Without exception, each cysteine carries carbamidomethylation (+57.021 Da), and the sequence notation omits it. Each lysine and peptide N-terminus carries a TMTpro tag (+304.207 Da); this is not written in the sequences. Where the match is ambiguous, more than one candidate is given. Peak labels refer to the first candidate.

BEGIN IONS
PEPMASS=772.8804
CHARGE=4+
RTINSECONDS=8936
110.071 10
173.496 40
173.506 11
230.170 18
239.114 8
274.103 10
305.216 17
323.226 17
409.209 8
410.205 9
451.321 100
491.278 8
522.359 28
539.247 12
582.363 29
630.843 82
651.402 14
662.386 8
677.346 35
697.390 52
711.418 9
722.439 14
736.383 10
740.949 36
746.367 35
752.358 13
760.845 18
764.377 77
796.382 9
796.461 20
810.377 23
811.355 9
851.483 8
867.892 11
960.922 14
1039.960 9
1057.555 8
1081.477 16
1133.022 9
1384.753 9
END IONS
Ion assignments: 110.07: imm. H; 305.22: tag ion; 451.32: y1; 582.36: y2; 697.39: y3; 760.85: b10++; 796.46: y4; 810.38: b11++; 867.89: b12++; 960.92: b14++; 1039.96: b16++; 1081.48: b17-H2O++
Candidate: HTQESCETWGVN[Deamidated]GETGTLVDMK, high
Modifications: deamidation on N12 | Theoretical neutral mass: 3087.4774 Da | Precursor mass error: +4.9 ppm | Matched intensity: 36% | Backbone bonds with an ion: 9 of 21 | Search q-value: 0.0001 | Protein: T-complex protein 1 subunit gamma (Cct3, P80318) | Order not fixed by the main ion series: H1-G10, G13-E14, T15-G16, T17-L18

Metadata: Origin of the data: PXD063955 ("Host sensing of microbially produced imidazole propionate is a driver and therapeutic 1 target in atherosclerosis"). In terms of species, the sample is from Mus musculus. Proteins were subjected to digestion with trypsin. Tandem mass spectra were obtained on Orbitrap Fusion by means of HCD fragmentation.